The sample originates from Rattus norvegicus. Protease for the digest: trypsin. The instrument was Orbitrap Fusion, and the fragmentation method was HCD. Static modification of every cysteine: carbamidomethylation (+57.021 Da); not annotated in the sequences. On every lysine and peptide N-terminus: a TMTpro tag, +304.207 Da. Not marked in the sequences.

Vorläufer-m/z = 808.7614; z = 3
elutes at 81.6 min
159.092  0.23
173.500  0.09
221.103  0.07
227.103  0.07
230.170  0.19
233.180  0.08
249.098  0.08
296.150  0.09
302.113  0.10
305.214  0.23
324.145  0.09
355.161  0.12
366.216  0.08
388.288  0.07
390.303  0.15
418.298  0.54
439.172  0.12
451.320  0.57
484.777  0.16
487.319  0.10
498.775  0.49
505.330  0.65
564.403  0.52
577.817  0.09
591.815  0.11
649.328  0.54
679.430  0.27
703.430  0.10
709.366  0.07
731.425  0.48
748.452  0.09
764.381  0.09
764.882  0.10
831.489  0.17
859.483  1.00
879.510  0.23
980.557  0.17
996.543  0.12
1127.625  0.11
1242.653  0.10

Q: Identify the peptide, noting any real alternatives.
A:
  ISPEQHWDFTAEDLK (confident)

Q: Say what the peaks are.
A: 451.32 is y1, 564.40 is y2, 679.43 is y3, 879.51 is y5, 980.56 is y6, 1127.63 is y7, 1242.65 is y8, 418.30 is b1, 505.33 is b2, 731.43 is b4, 859.48 is b5, 996.54 is b6, 498.78 is b6 2+, 591.82 is b7 2+, 649.33 is b8 2+, 487.32 is b2-H2O, 764.38 is b10-H2O 2+, 390.30 is a1, 703.43 is a4, 831.49 is a5, 227.10 is int PE, 296.15 is int HW-CO, 302.11 is int WD, 324.15 is int HW, 355.16 is int PEQ, 439.17 is int HWD, 159.09 is Imm-W, 305.21 is cleaved tag, 764.88 is b10-H2O 2+ M+1

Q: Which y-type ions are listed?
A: y1, y2, y3, y5, y6, y7 and y8.

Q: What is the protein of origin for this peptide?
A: mitogen-activated protein kinase kinase (Map2k4, A0ABK0L269), residues 125 to 139.

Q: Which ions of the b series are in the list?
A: b1, b2, b4, b5, b6, b7 and b8.